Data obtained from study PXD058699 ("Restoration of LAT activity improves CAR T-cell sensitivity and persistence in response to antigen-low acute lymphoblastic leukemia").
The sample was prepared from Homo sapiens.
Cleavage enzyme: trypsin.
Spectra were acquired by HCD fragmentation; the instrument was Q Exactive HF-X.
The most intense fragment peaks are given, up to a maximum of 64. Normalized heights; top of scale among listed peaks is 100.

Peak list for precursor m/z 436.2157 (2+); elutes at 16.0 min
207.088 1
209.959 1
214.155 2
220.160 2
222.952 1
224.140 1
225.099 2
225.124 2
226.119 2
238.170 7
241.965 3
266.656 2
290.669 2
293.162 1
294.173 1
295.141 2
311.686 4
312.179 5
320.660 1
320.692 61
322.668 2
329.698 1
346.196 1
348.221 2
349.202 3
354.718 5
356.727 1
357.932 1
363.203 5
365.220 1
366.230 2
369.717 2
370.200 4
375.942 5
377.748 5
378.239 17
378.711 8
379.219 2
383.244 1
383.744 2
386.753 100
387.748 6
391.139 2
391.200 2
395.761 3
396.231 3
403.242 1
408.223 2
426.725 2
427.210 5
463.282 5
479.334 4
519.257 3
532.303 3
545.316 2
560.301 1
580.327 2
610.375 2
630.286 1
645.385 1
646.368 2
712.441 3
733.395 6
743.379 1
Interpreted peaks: 238.170 -> y2 | 463.282 -> y4 | 427.210 -> parent-H2O++ | 532.303 -> y5-H3PO4 | 349.202 -> y3-NH3 | 391.139 -> b3-H2O | 266.656 -> y5-H3PO4++ | 225.124 -> b2-NH3 | 408.223 -> b4-H3PO4 | 214.155 -> a2 | 348.221 -> y3-H2O | 366.230 -> y3 | 220.160 -> y2-H2O | 645.385 -> y6-H3PO4 | 630.286 -> y5 | 224.140 -> b2-H2O
Matches:
* QLS[Phospho]PQSK[Label:2H(4)] [90%]
Mods: phosphorylation on S3 and a SILAC label on K7 | Molecular formula: C33H55[2H]4N10O15P | Calculated mass: 870.4150 Da | Error: +2.1 ppm | Bonds covered: 4 of 6 | Taxon: Homo sapiens | Observed mass: 870.417 Da | Order not shown by the fragments: Q1-L2, S6-K7